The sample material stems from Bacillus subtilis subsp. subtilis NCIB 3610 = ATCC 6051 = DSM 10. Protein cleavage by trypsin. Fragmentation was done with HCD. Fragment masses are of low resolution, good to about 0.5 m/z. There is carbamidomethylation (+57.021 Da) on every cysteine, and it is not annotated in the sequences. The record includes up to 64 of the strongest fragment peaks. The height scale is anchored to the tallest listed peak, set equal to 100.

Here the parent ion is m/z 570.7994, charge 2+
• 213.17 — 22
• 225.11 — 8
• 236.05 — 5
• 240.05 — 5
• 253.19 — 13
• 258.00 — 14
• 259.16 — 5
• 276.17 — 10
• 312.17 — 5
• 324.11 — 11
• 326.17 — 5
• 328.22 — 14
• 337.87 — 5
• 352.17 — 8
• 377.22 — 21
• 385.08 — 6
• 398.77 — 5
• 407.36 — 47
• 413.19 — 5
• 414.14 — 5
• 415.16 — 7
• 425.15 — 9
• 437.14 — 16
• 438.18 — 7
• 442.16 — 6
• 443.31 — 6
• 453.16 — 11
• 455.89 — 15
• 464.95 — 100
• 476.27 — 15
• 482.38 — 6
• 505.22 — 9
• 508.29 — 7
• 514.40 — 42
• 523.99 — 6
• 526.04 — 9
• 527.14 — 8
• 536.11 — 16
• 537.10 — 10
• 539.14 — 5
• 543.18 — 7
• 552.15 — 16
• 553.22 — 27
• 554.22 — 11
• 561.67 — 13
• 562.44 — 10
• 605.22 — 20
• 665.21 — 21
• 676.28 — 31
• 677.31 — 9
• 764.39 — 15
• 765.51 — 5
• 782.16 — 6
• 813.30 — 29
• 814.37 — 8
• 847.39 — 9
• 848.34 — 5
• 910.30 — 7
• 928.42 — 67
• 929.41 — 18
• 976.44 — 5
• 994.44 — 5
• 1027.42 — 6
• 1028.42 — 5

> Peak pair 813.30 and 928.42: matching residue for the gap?
Peak-to-peak difference 115.12; matches aspartate (D), residue mass 115.03.

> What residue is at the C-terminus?
Residue: lysine (K).

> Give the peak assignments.
| m/z | ion |
|---|---|
| 213.17 | b_2 |
| 276.17 | y_2 |
| 328.22 | b_3 |
| 377.22 | y_3 |
| 407.36 | y_7(2+) |
| 437.14 | a_4 |
| 464.95 | y_8(2+) or b_4 |
| 476.27 | y_4 |
| 508.29 | a_5 |
| 514.40 | y_9(2+) |
| 536.11 | b_5 |
| 561.67 | p-18(2+) |
| 605.22 | y_5 |
| 665.21 | b_6 |
| 676.28 | y_6 |
| 677.31 | y_6 13C |
| 764.39 | b_7 |
| 765.51 | b_7 13C |
| 813.30 | y_7 |
| 814.37 | y_7 13C |
| 847.39 | b_8-18 |
| 848.34 | b_8-18 13C |
| 910.30 | y_8-18 |
| 928.42 | y_8 |
| 929.41 | y_8 13C |
| 976.44 | b_9-18 |
| 994.44 | b_9 |
| 1027.42 | y_9 |

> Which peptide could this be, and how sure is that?
IVDHAEVTEK
Estimated confidence: 0.99
Could also be: -

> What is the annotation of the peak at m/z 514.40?
Peak m/z 514.40 -> y_9(2+): the last 9 residues (VDHAEVTEK), charge 2+.

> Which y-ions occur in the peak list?
y2, y3, y4, y5, y6, y7, y8 and y9.